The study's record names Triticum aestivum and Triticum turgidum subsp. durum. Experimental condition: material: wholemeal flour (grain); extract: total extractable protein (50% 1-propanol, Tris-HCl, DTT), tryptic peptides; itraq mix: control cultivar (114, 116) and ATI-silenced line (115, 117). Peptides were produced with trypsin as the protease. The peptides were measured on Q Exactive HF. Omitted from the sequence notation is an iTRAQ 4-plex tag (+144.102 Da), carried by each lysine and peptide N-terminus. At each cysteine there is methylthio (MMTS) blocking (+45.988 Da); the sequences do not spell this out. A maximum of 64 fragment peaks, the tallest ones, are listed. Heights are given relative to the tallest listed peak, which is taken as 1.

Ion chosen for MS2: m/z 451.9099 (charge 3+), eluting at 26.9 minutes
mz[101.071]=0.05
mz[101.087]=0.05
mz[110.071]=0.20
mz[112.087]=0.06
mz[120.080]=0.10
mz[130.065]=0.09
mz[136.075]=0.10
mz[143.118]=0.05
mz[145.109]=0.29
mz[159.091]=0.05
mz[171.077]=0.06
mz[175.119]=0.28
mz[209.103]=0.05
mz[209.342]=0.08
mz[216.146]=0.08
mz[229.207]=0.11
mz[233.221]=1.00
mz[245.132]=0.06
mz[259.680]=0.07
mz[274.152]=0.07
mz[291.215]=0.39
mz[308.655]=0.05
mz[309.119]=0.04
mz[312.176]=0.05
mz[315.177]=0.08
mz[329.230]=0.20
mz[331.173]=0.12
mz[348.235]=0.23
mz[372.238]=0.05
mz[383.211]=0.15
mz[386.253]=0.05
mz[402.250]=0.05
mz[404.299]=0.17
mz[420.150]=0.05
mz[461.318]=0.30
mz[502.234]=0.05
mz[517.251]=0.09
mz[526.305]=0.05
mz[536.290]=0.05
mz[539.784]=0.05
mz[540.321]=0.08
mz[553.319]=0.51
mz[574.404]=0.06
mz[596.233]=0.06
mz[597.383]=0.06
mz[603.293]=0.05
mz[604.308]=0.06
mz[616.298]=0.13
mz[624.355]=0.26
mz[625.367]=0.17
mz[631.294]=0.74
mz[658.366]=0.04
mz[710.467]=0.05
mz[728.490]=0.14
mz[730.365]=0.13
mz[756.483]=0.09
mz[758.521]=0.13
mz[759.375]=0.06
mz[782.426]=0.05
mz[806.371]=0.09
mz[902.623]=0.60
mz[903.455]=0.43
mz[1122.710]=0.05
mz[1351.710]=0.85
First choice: GEWNVAGIAHR
Reliability: 99%
Could also be: none found
Monoisotopic mass: 1352.7071 Da
Mass error: +0.6 ppm
Matched intensity: 30%
Bonds covered: 8 of 10
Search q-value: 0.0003
Order not shown by the fragments: G1-E2, G7-I8
Matched peaks:
631.294  b(4)
553.319  y(5)
145.109  tag ion
175.119  y(1)
624.355  y(6)
110.071  imm H
383.211  y(3)
730.365  b(5)
331.173  b(2)
517.251  b(3)
112.087  imm R-NH3
536.290  y(5)-NH3
312.176  y(2)
159.091  imm W
Likely also present: AIPNNQIIGK (3+, m/z 452.61): y(1) 291.215, b(2) 329.230, y(2) 348.235, y(3) 461.318, b(4) 540.321, y(4) 574.404, b(6) 782.426